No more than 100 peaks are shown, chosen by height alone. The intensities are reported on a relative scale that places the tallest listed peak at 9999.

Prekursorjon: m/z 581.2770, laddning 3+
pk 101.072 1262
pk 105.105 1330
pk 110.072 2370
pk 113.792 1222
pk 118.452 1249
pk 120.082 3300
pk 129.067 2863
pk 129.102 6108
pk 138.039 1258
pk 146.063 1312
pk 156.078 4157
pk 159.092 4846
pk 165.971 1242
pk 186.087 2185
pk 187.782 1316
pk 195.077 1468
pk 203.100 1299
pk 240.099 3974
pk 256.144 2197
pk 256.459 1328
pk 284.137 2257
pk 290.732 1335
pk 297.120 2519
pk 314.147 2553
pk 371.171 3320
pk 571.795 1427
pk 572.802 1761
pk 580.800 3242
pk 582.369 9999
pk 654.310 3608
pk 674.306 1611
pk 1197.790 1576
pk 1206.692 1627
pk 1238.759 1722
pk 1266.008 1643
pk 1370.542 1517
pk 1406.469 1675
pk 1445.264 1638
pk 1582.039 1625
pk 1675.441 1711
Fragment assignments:
m/z 101.072: a1
m/z 110.072: imm H
m/z 120.082: imm F
m/z 156.078: y1
m/z 159.092: imm W
m/z 186.087: y3²⁺
m/z 240.099: b2-NH3
m/z 284.137: y2
m/z 297.120: b3-NH3
m/z 314.147: b3
m/z 371.171: y3
m/z 654.310: y5
Rank 1: QQGQFWGQKPWSQH [0.90]
Elemental formula: C80H108N24O21 | Calculated monoisotopic mass: 1740.8121 Da | Bonds covered: 5 of 13 | Taxon: Homo sapiens | Order taken from the database: Q1-G3, Q4-K9, P10-W11

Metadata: The sample under study is from Homo sapiens. These peptides were analyzed without prior protease digestion. Fragmentation | HCD.